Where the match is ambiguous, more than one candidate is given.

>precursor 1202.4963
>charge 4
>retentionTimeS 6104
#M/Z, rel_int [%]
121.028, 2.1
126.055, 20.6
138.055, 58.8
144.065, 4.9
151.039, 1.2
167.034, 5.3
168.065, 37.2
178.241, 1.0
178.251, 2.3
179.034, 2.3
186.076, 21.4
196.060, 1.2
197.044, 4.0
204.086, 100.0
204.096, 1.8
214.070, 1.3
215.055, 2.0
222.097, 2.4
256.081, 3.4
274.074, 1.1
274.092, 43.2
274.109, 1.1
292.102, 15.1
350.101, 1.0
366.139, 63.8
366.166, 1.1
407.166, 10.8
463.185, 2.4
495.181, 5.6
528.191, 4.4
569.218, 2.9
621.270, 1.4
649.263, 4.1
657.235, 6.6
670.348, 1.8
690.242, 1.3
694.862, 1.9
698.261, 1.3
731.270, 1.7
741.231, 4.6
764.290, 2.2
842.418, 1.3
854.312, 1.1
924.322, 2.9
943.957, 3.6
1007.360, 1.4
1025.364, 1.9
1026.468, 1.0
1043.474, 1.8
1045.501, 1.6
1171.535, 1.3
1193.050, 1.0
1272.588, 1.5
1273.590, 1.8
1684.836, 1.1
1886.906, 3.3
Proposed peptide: LANLTQGEDQYYLR with an N-glycan of about 3123 Da, composition not settled
Assignment confidence: highly likely, 90%
Fragment matches: 138.055 oxonium HexNAc fragment | 144.065 oxonium HexNAc fragment | 168.065 oxonium HexNAc-2H2O | 186.076 oxonium HexNAc-H2O | 204.086 oxonium HexNAc | 274.092 oxonium NeuAc-H2O | 292.102 oxonium NeuAc | 366.139 oxonium HexHexNAc | 528.191 oxonium Hex2HexNAc | 657.235 oxonium HexHexNAcNeuAc | 842.418 Y0^2 | 943.957 Y1^2 | 1026.468 y8-NH3 | 1043.474 y8 | 1045.501 Y2^2 | 1171.535 y9 | 1272.588 y10 | 1273.590 y10 isotope | 1886.906 Y1

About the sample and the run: Sample from Homo sapiens. Recorded for this sample: material: intervertebral disc; extract: 4M guanidine hydrochloride extract, tryptic peptides; fraction: high pH reversed-phase fraction 2. Digest: trypsin. Fragment spectra were generated by HCD and measured on Orbitrap Fusion Lumos.